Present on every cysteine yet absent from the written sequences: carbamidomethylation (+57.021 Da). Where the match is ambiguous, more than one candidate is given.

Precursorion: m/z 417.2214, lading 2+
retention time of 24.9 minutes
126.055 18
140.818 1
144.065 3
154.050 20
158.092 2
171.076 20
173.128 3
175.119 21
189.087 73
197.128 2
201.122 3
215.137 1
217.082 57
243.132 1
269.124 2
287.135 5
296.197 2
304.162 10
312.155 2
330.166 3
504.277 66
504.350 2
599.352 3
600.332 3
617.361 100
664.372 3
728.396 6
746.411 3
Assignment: SELSLER
Probability correct: 99%
Modifications: none
Molecular formula: C34H60N10O14
Monoisotopic mass: 832.4290 Da
Precursor error: -1.0 ppm
Explained intensity: 83%
Bonds covered: 4 of 6
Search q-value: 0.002
Peak identities: y1-NH3 = 158.092 | internal LS-CO = 173.128 | y1 = 175.119 | a2 = 189.087 | internal LS = 201.122 | internal EL-CO = 215.137 | b2 = 217.082 | internal EL = 243.132 | y2-NH3 = 287.135 | y2 = 304.162 | b3-H2O = 312.155 | b3 = 330.166 | y4 = 504.277 | y5-H2O = 599.352 | y5-NH3 = 600.332 | y5 = 617.361 | y6-H2O = 728.396

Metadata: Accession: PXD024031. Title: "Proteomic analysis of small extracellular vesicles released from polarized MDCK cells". Sample source (organism): Canis lupus familiaris. Experimental condition: strain: MDCK; material: small extracellular vesicles (100,000 g pellet) from conditioned medium; medium: culture medium without fetal bovine serum. The protease here was trypsin. MS instrument: Q Exactive.